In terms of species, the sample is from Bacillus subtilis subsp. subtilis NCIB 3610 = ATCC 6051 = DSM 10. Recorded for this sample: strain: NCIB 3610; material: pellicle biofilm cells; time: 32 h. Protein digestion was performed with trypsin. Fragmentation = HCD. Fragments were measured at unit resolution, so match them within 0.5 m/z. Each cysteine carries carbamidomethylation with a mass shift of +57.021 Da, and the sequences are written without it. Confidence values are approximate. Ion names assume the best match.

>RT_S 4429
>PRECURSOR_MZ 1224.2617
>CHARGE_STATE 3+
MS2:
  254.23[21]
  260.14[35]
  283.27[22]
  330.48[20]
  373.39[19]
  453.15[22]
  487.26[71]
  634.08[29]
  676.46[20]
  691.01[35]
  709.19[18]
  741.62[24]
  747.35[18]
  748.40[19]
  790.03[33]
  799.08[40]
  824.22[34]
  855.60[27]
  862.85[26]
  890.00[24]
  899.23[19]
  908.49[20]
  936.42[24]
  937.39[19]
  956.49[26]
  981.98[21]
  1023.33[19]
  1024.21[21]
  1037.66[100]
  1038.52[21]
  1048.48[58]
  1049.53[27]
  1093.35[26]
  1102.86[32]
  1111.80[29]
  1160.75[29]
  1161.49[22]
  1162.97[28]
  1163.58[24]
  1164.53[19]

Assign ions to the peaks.
1037.66 b18²⁺
487.26 y4
1048.48 y9
799.08 b14²⁺
691.01 b12²⁺
260.14 y2
1160.75 b20²⁺
855.60 b15²⁺
1049.53 y9 isotope
741.62 b13²⁺
936.42 b8
1163.58 y10
890.00 b16-H2O²⁺
254.23 b2
981.98 y17²⁺
676.46 y12²⁺
899.23 b16²⁺
1023.33 b9
1164.53 y10 isotope
709.19 b6
747.35 y6

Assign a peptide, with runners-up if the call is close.
RPPWGDNISDEITDLSNYFVTSDGEDFINLLK 0.99

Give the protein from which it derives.
Immunity protein 70 of polymorphic toxin system (zpaN, S5DTL3), residues 89 to 120.